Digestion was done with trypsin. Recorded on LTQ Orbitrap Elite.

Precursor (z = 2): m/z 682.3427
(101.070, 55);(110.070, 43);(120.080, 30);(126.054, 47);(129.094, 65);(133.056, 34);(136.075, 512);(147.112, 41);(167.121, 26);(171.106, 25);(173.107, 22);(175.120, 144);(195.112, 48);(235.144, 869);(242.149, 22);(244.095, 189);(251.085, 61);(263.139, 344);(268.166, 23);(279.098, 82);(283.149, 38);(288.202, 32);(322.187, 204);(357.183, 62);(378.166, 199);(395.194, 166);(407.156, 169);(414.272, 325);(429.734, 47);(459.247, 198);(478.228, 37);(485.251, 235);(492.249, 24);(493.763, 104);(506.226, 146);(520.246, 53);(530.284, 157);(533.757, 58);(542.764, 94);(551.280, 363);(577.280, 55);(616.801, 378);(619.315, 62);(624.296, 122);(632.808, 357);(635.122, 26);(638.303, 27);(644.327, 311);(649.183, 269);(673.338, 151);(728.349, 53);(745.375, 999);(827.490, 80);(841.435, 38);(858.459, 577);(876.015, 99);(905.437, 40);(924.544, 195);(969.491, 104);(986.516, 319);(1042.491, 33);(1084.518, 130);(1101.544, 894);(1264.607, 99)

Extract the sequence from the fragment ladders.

Neutral mass 1362.671 Da (precursor m/z 682.3427, 2+).

Stepping through the y ions from the C-terminus, beginning from water plus a proton (19.018):
y1 175.120: +156.102 = R
y2 322.187: +147.067 = F
y3 459.247: +137.060 = H
y4 530.284: +71.037 = A
y5 644.327: +114.043 = N
y6 745.375: +101.048 = T
y7 858.459: +113.084 = L/I
y8 986.516: +128.057 = Q
y9 1101.544: +115.028 = D
y10 1264.607: +163.063 = Y
End of the y ladder to MH+: 99.07 = V

With a proton (1.007) as the starting point, the b ladder from the N-terminus reads:
b2 263.139: +262.132 = possibly V + Y
b3 378.166: +115.027 = D
b4 506.226: +128.060 = Q
b5 619.315: +113.089 = L/I
b? 905.437: +286.122 = a gap, not read here
b? 1042.491: +137.054 = H
How far from the last b ion to MH+ minus water? 303.18 = possibly F + R

The peptide matched here is VYDQLTNAHFR; its mass is calculated as 1362.668 Da. Telling L from I takes more than these masses.

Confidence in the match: confident
Assignments:
ion	m/z
y1	175.120
y2	322.187
y3	459.247
y4	530.284
y5	644.327
y6	745.375
y7	858.459
y7++	429.734
y8	986.516
y8++	493.763
y9	1101.544
y9++	551.280
y10	1264.607
y10++	632.808
b2	263.139
b3	378.166
b4	506.226
b5	619.315
b8	905.437
b9	1042.491
y6-NH3	728.349
y7-NH3	841.435
y8-NH3	969.491
y8-NH3++	485.251
y9-NH3	1084.518
y9-NH3++	542.764
y10-NH3++	624.296
a2	235.144
a4	478.228
p-H2O++	673.338
internal QL	242.149
internal DQ	244.095
internal YD	279.098
internal YDQ	407.156
immonium Q	101.070
immonium H	110.070
immonium F	120.080
immonium Y	136.075